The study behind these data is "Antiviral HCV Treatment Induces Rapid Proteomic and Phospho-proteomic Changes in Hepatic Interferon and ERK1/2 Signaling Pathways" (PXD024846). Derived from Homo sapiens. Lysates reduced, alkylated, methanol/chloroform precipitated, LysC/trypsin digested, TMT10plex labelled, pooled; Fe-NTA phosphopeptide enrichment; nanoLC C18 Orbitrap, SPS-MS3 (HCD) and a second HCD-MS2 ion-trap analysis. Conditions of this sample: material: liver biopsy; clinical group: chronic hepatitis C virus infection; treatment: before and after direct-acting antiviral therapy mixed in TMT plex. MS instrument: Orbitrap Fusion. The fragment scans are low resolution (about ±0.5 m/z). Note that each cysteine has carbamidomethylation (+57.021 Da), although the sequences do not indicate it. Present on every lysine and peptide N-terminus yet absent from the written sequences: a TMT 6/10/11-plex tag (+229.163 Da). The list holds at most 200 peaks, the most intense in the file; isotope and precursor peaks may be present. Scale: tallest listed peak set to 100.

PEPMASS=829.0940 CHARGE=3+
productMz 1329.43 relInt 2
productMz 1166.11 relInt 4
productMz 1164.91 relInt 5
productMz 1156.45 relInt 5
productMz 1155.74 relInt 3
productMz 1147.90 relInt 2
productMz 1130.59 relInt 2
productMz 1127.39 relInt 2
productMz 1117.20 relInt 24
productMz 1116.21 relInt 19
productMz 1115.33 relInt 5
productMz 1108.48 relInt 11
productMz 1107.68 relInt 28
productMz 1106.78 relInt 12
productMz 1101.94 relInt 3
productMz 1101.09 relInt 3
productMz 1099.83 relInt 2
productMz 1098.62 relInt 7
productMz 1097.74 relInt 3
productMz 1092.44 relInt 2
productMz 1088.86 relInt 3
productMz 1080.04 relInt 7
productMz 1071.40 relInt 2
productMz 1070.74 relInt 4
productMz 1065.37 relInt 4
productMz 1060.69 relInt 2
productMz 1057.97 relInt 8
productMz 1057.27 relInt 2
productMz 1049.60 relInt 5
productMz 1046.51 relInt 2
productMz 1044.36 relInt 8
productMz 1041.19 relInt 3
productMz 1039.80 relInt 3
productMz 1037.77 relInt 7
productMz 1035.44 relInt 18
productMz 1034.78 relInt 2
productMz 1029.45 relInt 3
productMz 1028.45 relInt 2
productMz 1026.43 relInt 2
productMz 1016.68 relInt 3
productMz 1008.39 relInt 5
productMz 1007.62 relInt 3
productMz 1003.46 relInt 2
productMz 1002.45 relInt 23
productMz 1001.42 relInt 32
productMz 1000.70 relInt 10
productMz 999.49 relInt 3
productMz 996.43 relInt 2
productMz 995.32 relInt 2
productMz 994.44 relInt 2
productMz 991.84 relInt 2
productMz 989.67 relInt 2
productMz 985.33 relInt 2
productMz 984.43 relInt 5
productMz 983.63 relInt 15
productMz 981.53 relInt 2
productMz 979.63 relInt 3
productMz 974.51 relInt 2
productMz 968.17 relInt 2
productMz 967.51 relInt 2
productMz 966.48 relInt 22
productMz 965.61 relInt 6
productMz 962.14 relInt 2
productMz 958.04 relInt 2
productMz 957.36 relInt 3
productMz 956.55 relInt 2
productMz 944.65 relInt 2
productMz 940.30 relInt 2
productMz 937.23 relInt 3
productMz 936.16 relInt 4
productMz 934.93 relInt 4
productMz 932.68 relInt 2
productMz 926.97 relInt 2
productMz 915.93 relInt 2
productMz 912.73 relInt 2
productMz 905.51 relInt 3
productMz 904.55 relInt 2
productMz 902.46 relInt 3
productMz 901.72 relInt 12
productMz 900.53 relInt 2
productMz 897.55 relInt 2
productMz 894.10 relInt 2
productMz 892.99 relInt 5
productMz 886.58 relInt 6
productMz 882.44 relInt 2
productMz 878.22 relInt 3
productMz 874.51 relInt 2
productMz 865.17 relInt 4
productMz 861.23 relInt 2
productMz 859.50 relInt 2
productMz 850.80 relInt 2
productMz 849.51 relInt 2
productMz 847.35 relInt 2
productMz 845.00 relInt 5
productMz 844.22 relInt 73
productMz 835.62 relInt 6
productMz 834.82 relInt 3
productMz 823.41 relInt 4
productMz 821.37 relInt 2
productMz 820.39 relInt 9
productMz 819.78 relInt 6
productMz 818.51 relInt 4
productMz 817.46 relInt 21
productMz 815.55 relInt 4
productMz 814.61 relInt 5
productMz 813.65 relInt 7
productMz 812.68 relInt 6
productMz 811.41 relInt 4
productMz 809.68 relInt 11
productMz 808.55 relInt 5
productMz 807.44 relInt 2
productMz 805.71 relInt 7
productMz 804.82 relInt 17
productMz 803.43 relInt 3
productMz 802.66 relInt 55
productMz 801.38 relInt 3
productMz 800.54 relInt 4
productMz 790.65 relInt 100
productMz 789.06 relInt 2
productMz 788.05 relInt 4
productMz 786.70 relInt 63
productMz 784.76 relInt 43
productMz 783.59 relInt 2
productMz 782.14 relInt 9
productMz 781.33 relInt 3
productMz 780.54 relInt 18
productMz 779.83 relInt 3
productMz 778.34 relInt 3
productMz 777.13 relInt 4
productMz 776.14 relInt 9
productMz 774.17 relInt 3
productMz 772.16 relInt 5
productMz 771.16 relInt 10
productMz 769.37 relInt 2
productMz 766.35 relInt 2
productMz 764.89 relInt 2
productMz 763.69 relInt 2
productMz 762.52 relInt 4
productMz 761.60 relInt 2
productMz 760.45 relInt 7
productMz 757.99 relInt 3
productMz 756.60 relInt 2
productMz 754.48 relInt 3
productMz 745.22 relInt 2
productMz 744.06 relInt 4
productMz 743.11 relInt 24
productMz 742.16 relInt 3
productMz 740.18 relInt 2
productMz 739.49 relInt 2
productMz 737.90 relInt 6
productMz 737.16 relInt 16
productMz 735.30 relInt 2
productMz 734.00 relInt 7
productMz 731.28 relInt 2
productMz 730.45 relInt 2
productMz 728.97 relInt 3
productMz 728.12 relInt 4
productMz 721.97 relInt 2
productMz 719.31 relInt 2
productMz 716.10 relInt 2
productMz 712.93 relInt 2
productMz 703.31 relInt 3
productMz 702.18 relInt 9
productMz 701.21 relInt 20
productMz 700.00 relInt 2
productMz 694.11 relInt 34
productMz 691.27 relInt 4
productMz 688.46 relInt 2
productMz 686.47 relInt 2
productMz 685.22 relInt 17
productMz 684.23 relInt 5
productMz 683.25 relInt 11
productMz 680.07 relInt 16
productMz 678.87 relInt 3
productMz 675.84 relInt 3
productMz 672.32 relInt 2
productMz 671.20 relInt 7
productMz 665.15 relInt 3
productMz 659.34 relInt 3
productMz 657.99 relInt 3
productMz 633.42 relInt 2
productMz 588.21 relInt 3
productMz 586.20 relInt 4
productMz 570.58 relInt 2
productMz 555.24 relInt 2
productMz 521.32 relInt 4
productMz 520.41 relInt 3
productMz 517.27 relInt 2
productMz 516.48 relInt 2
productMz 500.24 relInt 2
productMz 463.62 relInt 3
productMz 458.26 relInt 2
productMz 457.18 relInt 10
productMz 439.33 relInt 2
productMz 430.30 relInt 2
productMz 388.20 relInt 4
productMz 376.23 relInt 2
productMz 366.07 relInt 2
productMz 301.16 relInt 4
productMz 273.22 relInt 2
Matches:
  ASS[+79.9663]EDTLNKPGSTAASGVVR | 80%
  AS[+79.9663]SEDTLNKPGSTAASGVVR | 15%
Too few site-determining ions to place the modification firmly.
Protein: Cytospin-B (SPECC1, Q5M775) | Residues: 53-72 | Taxon: Homo sapiens | Observed mass: 2484.260 Da
Identified fragments (first sequence):
ion	m/z
y7	659.34
y8	760.45
y10	904.55
y11	1001.42
y12^2	680.07
y13^2	737.16
y15^2	844.22
y16^2	901.72
y17^2	966.48
b1	301.16
b2	388.20
b11^2	820.39
b18^2	1106.78
y18-H3PO4^2	1000.70
y19-H3PO4^2	1044.36
b3-H3PO4	457.18
b5-H3PO4	701.21
b9-H3PO4^2	694.11
b11-H3PO4^2	771.16
b16-H3PO4^2	979.63
b3-H3PO4 13C	458.26
b5-H3PO4 13C	702.18
y8 13C	761.60
y11 13C	1002.45